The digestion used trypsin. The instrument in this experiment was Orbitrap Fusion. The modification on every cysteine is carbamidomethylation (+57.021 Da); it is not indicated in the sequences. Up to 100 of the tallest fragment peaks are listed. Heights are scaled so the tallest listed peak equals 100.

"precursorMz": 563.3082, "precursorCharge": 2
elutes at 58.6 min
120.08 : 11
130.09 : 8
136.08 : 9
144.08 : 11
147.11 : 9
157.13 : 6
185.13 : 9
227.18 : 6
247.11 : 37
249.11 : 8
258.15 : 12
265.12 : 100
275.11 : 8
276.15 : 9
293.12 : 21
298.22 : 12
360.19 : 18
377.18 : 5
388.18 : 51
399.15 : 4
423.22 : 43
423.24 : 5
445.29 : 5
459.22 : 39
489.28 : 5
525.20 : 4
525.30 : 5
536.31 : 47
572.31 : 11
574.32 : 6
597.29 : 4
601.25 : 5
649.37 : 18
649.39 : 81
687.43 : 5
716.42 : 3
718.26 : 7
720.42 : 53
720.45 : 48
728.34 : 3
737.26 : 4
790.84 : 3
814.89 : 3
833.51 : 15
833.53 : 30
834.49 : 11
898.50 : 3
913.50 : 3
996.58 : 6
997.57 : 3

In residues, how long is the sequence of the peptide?
Its length is 9 residues.

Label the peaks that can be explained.
y1 at 147.11 | y2 at 276.15 | y3 at 423.22 | y4 at 536.31 | y5 at 649.39 | y6 at 720.42 | y7 at 833.51 | y8 at 996.58 | b2 at 293.12 | y2-H2O at 258.15 | b3-H2O at 388.18 | b4-H2O at 459.22 | b5-H2O at 572.31 | a2 at 265.12 | int(LA-CO) at 157.13 | int(LA) at 185.13 | immonium F at 120.08 | immonium Y at 136.08

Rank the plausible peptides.
EYLALIFEK
Certainty: 99%
Other possibilities: n/a